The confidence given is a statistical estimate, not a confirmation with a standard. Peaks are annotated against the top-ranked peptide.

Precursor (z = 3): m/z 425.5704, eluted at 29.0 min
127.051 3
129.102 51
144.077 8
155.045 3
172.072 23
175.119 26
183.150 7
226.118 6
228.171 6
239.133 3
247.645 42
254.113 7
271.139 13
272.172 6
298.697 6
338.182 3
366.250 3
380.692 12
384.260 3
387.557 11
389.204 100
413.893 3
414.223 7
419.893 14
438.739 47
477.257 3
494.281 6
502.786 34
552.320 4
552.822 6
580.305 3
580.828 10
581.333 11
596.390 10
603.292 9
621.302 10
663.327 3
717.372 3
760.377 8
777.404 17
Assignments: 144.08 a2, 155.05 b2-NH3, 172.07 b2, 175.12 y1, 228.17 int. VK, 239.13 y3-NH3 2+, 247.65 y3 2+, 254.11 b3-NH3, 271.14 b3, 380.69 y6-NH3 2+, 384.26 int. GVKV, 387.56 y10 3+, 389.20 y6 2+, 419.89 parent-NH3 3+, 438.74 y7 2+, 477.26 y3-NH3, 494.28 y3, 502.79 y8 2+, 552.32 y9 2+, 580.83 y10 2+, 581.33 y10 2+ iso1, 603.29 int. PGEYR, 663.33 y5-NH3, 760.38 y6-NH3, 777.40 y6
Likeliest peptide: NGVKVPGEYRR [near certain, 99%]
Calculated monoisotopic mass: 1273.6891 Da
Mass error: +0.2 ppm
Share of listed intensity explained: 77%
Taxon: Homo sapiens
Order taken from the database: P6-E8, Y9-R10

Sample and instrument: This sample is of Homo sapiens origin. Digestion was done with trypsin. The spectra were recorded with HCD fragmentation.